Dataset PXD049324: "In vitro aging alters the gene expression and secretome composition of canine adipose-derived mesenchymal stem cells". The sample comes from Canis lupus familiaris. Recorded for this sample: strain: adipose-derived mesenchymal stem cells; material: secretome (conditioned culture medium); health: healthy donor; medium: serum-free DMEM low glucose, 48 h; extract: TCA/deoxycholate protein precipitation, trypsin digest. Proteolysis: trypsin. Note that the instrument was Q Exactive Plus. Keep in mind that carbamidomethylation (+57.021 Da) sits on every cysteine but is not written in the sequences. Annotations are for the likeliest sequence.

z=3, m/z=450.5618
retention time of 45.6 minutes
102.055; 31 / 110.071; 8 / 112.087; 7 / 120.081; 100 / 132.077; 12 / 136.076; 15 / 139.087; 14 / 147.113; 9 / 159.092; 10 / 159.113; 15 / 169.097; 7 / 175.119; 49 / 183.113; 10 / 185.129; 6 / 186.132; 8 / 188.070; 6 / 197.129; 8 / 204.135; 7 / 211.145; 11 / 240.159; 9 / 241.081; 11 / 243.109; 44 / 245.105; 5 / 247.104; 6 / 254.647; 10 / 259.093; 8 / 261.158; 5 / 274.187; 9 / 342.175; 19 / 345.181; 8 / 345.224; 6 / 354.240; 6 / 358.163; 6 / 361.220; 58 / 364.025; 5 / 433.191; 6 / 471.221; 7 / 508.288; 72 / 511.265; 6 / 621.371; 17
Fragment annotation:
175.119: y1
274.187: y2
361.220: y3
508.288: y4
254.647: y4^2+
621.371: y5
243.109: b2
342.175: b3
471.221: b4
241.081: internal EE-18
259.093: internal EE
261.158: internal LF
358.163: internal VEE
102.055: E immonium
112.087: R-17 immonium
120.081: F immonium
Potential peptides:
1. NQVEEELFSVR | 99%
Modified residues: none; Calculated mass: 1348.6623 Da; Error: +0.9 ppm; Backbone bonds with an ion: 8 of 10; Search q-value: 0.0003; Neutral mass: 1348.664 Da; Order taken from the database: N1-Q2